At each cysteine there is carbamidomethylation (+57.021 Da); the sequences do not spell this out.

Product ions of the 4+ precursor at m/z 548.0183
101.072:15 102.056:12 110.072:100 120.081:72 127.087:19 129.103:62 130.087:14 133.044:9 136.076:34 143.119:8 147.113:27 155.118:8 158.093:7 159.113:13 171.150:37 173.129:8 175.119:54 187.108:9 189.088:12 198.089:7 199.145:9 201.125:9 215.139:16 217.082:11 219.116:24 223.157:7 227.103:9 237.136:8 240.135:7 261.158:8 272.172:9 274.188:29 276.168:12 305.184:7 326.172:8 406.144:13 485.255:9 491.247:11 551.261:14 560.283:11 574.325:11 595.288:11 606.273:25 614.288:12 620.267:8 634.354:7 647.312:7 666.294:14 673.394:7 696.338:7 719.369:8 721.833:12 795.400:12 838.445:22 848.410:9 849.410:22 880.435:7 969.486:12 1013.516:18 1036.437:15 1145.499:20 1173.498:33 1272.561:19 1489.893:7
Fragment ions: imm E = 102.06 | imm H = 110.07 | y(1)-H2O = 129.10 | y(1)-NH3 = 130.09 | y(1) = 147.11 | a(2) = 159.11 | b(2) = 187.11 | y(3) = 305.18 | y(5) = 491.25 | b(6) = 595.29 | y(6) = 606.27 | y(7) = 719.37 | b(10) = 1036.44 | a(11) = 1145.50 | b(11) = 1173.50 | b(12) = 1272.56
Peptide candidates:
* SVVHGDPDDNHVVVIDGEGTK (confidence 99%)
Intensity explained: 36% | Bonds covered: 10 of 20 | Measured neutral mass: 2188.044 Da

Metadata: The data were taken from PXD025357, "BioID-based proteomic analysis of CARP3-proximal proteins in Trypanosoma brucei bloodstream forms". The sample was sourced from Trypanosoma brucei. Conditions of this sample: material: cells; time: bloodstream form. The peptides result from digestion with trypsin. MS instrument: Q Exactive. Where isotope peaks gave a fragment's charge, it was converted to its singly charged m/z.